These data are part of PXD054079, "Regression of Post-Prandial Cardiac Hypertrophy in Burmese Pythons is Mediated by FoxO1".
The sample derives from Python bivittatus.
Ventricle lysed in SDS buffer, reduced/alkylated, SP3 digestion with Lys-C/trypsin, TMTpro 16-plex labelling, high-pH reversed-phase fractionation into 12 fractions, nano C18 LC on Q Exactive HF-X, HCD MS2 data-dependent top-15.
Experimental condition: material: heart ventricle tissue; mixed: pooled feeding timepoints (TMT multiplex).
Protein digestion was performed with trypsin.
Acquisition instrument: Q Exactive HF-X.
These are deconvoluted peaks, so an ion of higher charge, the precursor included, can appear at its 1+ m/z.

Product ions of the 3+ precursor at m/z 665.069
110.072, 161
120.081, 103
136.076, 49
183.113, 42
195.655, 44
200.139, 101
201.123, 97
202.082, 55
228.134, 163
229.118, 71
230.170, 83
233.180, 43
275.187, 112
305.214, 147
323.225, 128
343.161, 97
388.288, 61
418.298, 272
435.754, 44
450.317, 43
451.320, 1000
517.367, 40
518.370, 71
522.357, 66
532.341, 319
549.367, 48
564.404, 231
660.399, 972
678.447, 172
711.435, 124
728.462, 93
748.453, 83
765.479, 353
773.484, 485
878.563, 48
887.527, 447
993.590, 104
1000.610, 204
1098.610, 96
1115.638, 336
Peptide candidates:
* (tmtpro)-LNQLNIDISNIK(tmtpro) (prob. 99%)
Mods: a TMTpro tag on the N-terminus and a TMTpro tag on K12
Matched intensity: 82%
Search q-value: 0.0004
Organism: Python bivittatus
Observed mass: 1992.185 Da
Ions assigned: 451.320 (y1), 564.404 (y2), 678.447 (y3), 765.479 (y4), 878.563 (y5), 993.590 (y6), 418.298 (b1), 532.341 (b2), 660.399 (b3), 773.484 (b4), 887.527 (b5), 1000.610 (b6), 1115.638 (b7), 748.453 (y4-17), 1098.610 (b7-17), 183.113 (internal-IS-18), 200.139 (internal-LN-28), 201.123 (internal-IS), 202.082 (internal-SN), 228.134 (internal-LN), 229.118 (internal-ID), 343.161 (internal-NID), 305.214 (tag ion)